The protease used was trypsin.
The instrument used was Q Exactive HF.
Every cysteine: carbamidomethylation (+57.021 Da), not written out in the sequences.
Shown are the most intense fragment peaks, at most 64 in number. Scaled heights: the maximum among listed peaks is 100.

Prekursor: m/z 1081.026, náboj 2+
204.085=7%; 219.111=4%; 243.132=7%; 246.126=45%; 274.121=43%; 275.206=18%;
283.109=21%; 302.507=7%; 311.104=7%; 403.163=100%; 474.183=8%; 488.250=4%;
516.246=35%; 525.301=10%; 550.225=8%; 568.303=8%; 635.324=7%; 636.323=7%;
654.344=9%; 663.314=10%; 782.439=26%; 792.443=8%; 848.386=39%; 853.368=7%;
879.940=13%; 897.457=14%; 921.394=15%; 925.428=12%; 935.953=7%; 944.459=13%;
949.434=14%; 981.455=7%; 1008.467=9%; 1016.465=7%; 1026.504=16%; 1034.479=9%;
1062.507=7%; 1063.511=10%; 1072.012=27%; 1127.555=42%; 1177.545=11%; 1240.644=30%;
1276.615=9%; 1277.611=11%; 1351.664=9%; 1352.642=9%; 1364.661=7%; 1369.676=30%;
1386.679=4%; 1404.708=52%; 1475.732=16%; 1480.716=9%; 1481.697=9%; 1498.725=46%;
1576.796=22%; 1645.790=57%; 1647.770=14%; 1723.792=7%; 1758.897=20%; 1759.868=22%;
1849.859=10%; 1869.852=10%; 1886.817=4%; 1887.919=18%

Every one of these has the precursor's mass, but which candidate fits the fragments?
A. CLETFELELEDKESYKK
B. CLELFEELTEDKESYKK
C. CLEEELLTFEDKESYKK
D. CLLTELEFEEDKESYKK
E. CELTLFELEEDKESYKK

Best fit: B

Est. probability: 0.99
Annotated peaks: 243.13 int. LE, 246.13 a2+, 274.12 b2+, 275.21 y2+, 403.16 b3+, 488.25 a4+, 516.25 b4+, 525.30 y4+, 635.32 a5+, 654.34 y5+, 663.31 b5+, 782.44 y6+, 879.94 y14++, 897.46 y7+, 921.39 b7+, 935.95 y15-NH3++, 944.46 y15++, 1016.47 b8-H2O+, 1026.50 y8+, 1034.48 b8+, 1072.01 parent-H2O++, 1127.56 y9+, 1240.64 y10+, 1351.66 y11-H2O+, 1352.64 y11-NH3+, 1369.68 y11+, 1480.72 y12-H2O+, 1481.70 y12-NH3+, 1498.73 y12+, 1645.79 y13+, 1886.82 b15+, 1887.92 y15+